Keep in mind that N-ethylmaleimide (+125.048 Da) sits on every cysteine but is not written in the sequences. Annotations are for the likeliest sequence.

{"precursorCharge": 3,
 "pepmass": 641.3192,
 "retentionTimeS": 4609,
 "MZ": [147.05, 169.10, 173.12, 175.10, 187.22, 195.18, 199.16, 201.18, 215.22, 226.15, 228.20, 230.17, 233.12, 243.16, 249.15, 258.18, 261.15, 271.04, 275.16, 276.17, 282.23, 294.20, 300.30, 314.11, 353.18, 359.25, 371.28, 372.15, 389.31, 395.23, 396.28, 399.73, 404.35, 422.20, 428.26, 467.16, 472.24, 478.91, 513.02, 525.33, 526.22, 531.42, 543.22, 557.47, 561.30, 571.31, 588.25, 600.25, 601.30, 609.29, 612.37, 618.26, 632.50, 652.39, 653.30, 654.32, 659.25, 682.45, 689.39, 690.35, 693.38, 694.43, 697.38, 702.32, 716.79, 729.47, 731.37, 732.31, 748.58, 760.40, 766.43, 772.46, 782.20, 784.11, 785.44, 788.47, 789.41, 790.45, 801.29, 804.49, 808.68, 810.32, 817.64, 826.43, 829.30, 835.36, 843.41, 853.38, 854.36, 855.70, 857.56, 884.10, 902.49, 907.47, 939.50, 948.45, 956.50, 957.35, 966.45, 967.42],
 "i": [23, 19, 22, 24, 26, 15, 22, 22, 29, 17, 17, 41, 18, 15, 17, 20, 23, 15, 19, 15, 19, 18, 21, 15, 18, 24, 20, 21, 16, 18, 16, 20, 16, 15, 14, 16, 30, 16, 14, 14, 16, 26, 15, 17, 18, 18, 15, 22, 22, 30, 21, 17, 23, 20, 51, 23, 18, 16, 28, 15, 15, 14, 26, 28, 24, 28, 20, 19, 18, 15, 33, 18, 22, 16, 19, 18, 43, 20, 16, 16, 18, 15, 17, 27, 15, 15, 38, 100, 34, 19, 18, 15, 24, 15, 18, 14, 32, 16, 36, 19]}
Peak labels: 147.05 -> y1 +K; 294.20 -> y2 +M(+15.99); 395.23 -> y3 +T; 653.30 -> y5 +EE; 766.43 -> y6 +L; 853.38 -> y7 +S; 966.45 -> y8 +L; 230.17 -> b2 +TQ; 359.25 -> b3 +E; 472.24 -> b4 +I; 600.25 -> b5 +Q; 729.47 -> b6 +E; 843.41 -> b7 +N; 956.50 -> b8 +L; 478.91 -> b8++; 826.43 -> b7-NH3; 654.32 -> y5 13C; 854.36 -> y7 13C; 957.35 -> b8 13C; 967.42 -> y8 13C
Suggested sequence: TQEIQENLLSLEETM(+15.99)K
Posterior probability: 99%
Close rivals: nothing close
PTMs: oxidation on M15
Formula: C80H136N20O32S
Calculated mass: 1920.9350 Da
Error: +0.4 ppm
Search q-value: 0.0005
Protein: Rho guanine nucleotide exchange factor 1 (ARHGEF1, Q92888)
Position in protein: 867-882
Protein's organism: Homo sapiens
Order not shown by the fragments: T1-Q2

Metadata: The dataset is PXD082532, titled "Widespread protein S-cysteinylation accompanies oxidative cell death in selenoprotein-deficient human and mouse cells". The study's record names Homo sapiens and Mus musculus. Sample conditions: extract: in-gel tryptic digest. Digestion of the proteins employed trypsin. Instrument: Orbitrap Fusion Lumos (fragmentation by HCD). Fragment m/z values are accurate only to about 0.5.